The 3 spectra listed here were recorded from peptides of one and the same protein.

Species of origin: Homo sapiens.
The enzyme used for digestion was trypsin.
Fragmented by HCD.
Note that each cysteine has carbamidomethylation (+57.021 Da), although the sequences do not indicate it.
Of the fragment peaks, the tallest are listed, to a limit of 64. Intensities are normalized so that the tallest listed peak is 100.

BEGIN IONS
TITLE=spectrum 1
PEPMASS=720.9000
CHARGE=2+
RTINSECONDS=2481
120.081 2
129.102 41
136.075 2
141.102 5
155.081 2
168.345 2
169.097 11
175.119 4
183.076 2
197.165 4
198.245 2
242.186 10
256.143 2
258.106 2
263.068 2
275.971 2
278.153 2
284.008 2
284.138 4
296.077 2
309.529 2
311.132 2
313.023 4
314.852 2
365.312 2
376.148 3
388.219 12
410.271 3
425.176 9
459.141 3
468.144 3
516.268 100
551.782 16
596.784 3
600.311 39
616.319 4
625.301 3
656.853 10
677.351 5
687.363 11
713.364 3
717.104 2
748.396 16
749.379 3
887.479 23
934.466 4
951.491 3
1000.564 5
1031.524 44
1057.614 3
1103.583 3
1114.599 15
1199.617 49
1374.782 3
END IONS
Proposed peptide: KIPAPWANTTSVR
Match probability: 99%
Ion assignments:
  175.12 y_1
  677.35 y_6
  748.40 y_7
  934.47 y_8
  1031.52 y_9
  516.27 y_9++
  551.78 y_10++
  1199.62 y_11
  600.31 y_11++
  656.85 y_12++
  242.19 b_2
  410.27 b_4
  141.10 int PA-CO
  169.10 int PA
  256.14 int PW-CO
  284.14 int PW

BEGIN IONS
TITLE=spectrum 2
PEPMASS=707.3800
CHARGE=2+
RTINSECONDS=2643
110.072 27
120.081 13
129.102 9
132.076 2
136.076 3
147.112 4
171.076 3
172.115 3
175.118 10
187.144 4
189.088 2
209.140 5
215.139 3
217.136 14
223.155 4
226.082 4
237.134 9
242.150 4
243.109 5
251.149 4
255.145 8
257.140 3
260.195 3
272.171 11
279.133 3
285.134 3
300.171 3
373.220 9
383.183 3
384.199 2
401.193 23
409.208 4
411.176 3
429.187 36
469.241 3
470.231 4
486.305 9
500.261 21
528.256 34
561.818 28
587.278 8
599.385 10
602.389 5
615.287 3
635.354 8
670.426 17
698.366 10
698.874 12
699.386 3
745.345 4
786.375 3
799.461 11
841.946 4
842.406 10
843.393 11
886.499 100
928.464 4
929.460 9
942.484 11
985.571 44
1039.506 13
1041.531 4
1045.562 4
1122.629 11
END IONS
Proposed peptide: GSFHVSQ(deam)AILTPR
Match probability: 99%
Ion assignments:
  175.12 y_1
  272.17 y_2
  373.22 y_3
  486.31 y_4
  599.39 y_5
  670.43 y_6
  799.46 y_7
  886.50 y_8
  985.57 y_9
  1122.63 y_10
  561.82 y_10++
  635.35 y_11++
  429.19 b_4
  528.26 b_5
  615.29 b_6
  928.46 b_9
  1041.53 b_10
  255.15 y_2-NH3
  411.18 b_4-H2O
  401.19 a_4
  500.26 a_5
  698.37 prec-H2O++
  698.87 prec-NH3++
  187.14 int LT-CO
  209.14 int HV-CO
  215.14 int LT
  237.13 int HV
  257.14 int FH-CO
  285.13 int FH
  110.07 immonium H
  120.08 immonium F

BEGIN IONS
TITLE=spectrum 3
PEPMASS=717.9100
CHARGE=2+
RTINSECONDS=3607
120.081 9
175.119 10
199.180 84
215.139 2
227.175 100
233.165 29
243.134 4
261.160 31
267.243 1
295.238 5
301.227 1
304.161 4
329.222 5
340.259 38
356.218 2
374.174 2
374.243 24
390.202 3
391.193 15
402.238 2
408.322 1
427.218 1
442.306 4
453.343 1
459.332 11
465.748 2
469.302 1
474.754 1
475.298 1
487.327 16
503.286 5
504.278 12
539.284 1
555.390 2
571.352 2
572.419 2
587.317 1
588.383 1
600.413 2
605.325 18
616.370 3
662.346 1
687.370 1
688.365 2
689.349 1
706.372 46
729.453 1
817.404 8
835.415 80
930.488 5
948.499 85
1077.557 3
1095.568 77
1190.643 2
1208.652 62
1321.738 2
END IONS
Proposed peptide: LILFLETTLSER
Match probability: 90%
Ion assignments:
  175.12 y_1
  304.16 y_2
  391.19 y_3
  504.28 y_4
  605.33 y_5
  706.37 y_6
  835.42 y_7
  948.50 y_8
  474.75 y_8++
  1095.57 y_9
  1208.65 y_10
  1321.74 y_11
  227.18 b_2
  340.26 b_3
  487.33 b_4
  600.41 b_5
  729.45 b_6
  587.32 y_5-H2O
  688.37 y_6-H2O
  689.35 y_6-NH3
  817.40 y_7-H2O
  930.49 y_8-H2O
  465.75 y_8-H2O++
  1077.56 y_9-H2O
  539.28 y_9-H2O++
  1190.64 y_10-H2O
  199.18 a_2
  459.33 a_4
  572.42 a_5
  215.14 int TL
  233.17 int LF-CO
  243.13 int LE
  261.16 int LF
  374.24 int ILF
  390.20 int FLE
  503.29 int LFLE
  120.08 immonium F

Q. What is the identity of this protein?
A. PI-PLC X domain-containing protein 2 (PLCXD2, Q0VAA5).

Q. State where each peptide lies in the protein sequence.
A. KIPAPWANTTSVR (229-241), LILFLETTLSER (243-254), GSFHVSQAILTPR (258-270).

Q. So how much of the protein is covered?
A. 12%, that is 38 of 305 residues.